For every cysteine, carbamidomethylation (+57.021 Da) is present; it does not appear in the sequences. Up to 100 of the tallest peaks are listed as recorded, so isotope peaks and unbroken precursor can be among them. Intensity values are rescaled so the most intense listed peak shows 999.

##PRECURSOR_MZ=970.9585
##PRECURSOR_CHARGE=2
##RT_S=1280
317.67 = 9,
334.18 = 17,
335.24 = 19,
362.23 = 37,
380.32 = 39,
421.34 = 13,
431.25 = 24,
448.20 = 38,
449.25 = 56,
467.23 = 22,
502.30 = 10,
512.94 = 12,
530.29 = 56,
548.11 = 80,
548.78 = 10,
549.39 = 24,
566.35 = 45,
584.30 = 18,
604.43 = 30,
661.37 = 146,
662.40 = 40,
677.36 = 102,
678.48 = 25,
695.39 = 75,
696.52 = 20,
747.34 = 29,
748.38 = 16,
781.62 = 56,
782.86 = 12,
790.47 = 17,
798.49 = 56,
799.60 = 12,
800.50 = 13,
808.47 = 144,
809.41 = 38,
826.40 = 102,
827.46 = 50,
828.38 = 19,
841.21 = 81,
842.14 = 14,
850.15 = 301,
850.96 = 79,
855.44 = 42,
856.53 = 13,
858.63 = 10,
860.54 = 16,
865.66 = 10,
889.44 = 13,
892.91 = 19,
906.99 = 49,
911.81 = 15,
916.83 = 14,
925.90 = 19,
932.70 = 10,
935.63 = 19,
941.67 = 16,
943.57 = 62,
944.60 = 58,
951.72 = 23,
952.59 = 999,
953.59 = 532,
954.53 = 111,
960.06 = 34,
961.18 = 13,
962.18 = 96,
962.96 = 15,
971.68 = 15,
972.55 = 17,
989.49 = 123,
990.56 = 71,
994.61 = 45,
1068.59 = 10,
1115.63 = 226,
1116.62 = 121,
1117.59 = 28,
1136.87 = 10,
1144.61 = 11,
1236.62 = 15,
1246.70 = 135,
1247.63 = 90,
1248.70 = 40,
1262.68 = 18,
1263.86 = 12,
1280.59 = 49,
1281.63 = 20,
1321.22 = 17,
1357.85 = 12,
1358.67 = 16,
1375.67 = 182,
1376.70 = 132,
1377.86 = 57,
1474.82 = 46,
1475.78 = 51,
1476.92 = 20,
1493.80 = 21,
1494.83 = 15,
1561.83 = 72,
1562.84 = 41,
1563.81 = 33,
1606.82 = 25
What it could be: {"ELHSVEMYPGHGGVICR": "99%"}
Mods: only the fixed ones
Molecular formula: C83H129N25O25S2
Calculated mass: 1939.9033 Da
Precursor error: -0.4 ppm
Share of listed intensity explained: 74%
Bonds covered: 12 of 16
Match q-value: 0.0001
Residues the ladder does not order: E1-L2, G10-H11, G13-V14, C16-R17
Assigned peaks: y2 = 335.24; b3-H2O = 362.23; b3 = 380.32; y3-NH3 = 431.25; y3 = 448.20; b4-H2O = 449.25; b4 = 467.23; y4-NH3 = 530.29; b5 = 566.35; y5 = 604.43; y6 = 661.37; y6 M+1 = 662.40; b6-H2O = 677.36; b6-H2O M+1 = 678.48; b6 = 695.39; b6 M+1 = 696.52; b7-H2O = 808.47; b7 = 826.40; b7 M+1 = 827.46; y15-H2O²⁺ = 841.21; y15²⁺ = 850.15; y8 = 855.44; y8 M+1 = 856.53; y9 = 952.59; y9 M+1 = 953.59; p-H2O²⁺ = 962.18; b8 = 989.49; b8 M+1 = 990.56; y10 = 1115.63; y10 M+1 = 1116.62; y11 = 1246.70; y11 M+1 = 1247.63; b11 = 1280.59; b11 M+1 = 1281.63; y12 = 1375.67; y13 = 1474.82; b14-H2O = 1475.78; b14-H2O M+1 = 1476.92; b14 = 1493.80; b14 M+1 = 1494.83; y14 = 1561.83; y14 M+1 = 1562.84; b15 = 1606.82

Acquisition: The sample analysed here came from Trypanosoma brucei brucei TREU927. Sample conditions: strain: TREU927; material: affinity-purified mitoribosomal small subunit assembly intermediate. Protease: trypsin. Acquired on LTQ Orbitrap Elite. Fragments were measured at unit resolution, so match them within 0.5 m/z.